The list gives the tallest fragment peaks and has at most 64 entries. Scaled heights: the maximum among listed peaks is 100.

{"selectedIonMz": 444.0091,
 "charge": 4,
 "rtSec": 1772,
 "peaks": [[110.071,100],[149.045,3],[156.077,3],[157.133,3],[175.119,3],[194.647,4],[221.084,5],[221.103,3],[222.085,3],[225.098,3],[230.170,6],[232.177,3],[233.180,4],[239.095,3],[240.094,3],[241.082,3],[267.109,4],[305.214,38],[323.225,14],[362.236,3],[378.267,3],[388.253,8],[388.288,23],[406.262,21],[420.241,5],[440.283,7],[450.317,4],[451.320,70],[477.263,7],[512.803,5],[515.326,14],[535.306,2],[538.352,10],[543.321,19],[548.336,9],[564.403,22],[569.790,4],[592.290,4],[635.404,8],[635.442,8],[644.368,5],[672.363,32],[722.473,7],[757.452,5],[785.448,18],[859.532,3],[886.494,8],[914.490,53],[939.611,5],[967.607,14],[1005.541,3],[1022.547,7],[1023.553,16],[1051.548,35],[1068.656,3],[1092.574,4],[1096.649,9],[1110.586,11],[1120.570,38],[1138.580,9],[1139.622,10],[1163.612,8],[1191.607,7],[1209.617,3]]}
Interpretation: (+304.21)-THELEHSAIK(+304.21), probability 99%
Mods: a TMTpro tag on the N-terminus and a TMTpro tag on K10
Calculated mass: 1772.0078 Da
Matched intensity: 72%
Source protein: Phosphorylase b kinase regulatory subunit (Phkb, Q5RKH5)
Residues: 111-120
Taxon: Rattus norvegicus
Precursor neutral mass: 1772.007 Da
Ion assignments:
  451.320 y1
  564.403 y2
  635.442 y3
  722.473 y4
  859.532 y5
  406.262 b1
  543.321 b2
  672.363 b3
  785.448 b4
  914.490 b5
  1051.548 b6
  1138.580 b7
  569.790 b7²⁺
  1209.617 b8
  1120.570 b7-H2O
  1191.607 b8-H2O
  378.267 a1
  515.326 a2
  644.368 a3
  757.452 a4
  886.494 a5
  1023.553 a6
  1110.586 a7
  225.098 HS internal
  267.109 HE internal
  110.071 imm H
  305.214 tag ion

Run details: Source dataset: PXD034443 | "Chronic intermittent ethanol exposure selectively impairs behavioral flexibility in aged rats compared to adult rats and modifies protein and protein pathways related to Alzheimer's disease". Organism(s): Rattus norvegicus. The protease used was trypsin. The instrument in this experiment was Q Exactive HF.